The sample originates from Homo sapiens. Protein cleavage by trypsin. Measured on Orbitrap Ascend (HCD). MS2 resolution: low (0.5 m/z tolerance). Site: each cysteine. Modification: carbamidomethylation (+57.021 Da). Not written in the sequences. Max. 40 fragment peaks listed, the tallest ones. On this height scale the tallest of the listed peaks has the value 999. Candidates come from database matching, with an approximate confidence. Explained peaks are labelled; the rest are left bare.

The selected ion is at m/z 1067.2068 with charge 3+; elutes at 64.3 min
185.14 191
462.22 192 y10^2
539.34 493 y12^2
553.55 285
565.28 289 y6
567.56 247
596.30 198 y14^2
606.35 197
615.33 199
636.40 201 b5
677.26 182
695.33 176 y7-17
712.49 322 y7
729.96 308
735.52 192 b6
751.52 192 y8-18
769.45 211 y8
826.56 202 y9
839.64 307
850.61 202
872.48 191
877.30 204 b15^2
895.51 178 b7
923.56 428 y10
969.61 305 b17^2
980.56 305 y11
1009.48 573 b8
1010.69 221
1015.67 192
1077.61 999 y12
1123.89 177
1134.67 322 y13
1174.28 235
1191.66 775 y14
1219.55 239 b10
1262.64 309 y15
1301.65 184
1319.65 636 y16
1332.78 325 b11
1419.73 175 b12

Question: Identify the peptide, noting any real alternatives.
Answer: K(+8)ELEQVCNPIISGLYQGAGGPGPGGFGAQGPK(+8) (confident)

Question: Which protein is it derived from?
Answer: Heat shock 70 kDa protein 1A (HSPA1A, P0DMV8), residues 597 to 628.

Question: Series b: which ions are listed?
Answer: b5, b6, b7, b8, b10, b11, b12, b15 and b17.

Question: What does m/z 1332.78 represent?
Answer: That's b11 at m/z 1332.78, in other words the first 11 residues (KELEQVCNPII), charge 1+.

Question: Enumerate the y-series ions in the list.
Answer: y6, y7, y8, y9, y10, y11, y12, y13, y14, y15 and y16.